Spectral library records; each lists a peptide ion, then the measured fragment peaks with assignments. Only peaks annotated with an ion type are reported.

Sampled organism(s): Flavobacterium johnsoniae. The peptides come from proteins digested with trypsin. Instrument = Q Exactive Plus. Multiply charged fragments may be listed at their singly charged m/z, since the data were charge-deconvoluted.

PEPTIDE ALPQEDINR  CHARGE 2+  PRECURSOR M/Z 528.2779
84.045 4 Imm-E-H2O
86.097 17 Imm-L/I
87.056 3 Imm-N
157.133 18 a2
175.118 13 y1
185.128 3 b2
198.123 8 internal-PQ-CO
226.118 18 internal-PQ
289.159 3 y2
517.265 3 y4
646.314 28 y5
774.374 14 y6
854.401 24 y7-NH3
871.426 100 y7
Certainty: firm

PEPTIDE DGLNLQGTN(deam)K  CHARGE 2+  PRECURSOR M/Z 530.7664
84.045 10 Imm-Q-NH3
84.081 13 Imm-K-NH3
86.097 100 Imm-L/I
87.056 3 Imm-N
88.040 3 a1
101.071 6 Imm-Q
129.102 27 y1-H2O
130.086 13 y1-NH3
147.112 18 y1
173.055 5 b2
262.141 11 y2
286.139 3 b3
382.172 6 b4-H2O
400.179 3 b4
420.207 14 y4
548.263 5 y5
661.353 17 y6
775.396 17 y7
Certainty: firm